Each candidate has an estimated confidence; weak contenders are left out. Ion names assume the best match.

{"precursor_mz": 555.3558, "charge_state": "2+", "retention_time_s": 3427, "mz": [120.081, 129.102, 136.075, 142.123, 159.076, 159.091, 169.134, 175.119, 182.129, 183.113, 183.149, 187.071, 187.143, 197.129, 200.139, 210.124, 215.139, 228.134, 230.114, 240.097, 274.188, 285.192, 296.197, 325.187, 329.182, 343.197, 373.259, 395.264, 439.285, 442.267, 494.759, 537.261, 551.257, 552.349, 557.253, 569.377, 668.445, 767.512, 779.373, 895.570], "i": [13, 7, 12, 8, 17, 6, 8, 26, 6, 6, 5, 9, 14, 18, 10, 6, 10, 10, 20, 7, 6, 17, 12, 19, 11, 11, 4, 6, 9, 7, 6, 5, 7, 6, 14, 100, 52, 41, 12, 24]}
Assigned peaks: y1 +R (175.119), y2 +V (274.188), y3 +V (373.259), y5 +PV (569.377), y5++ (285.192), y6 +V (668.445), y7 +V (767.512), y8 +Q (895.570), b2 +LT (215.139), b3 +Q (343.197), b4 +V (442.267), y5-NH3 (552.349), b2-H2O (197.129), b3-H2O (325.187), a2 (187.143), QV-CO internal (200.139), QV internal (228.134), TQ internal (230.114), VVP internal (296.197), TQV internal (329.182), VVPV internal (395.264)
Ranked matches:
* LTQVVPVVVR, very strong
Chemical formula: C51H92N14O13
Theoretical neutral mass: 1108.6968 Da
Explained intensity: 72%

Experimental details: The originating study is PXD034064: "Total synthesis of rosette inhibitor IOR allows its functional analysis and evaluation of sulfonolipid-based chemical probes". The proteins had been digested by trypsin.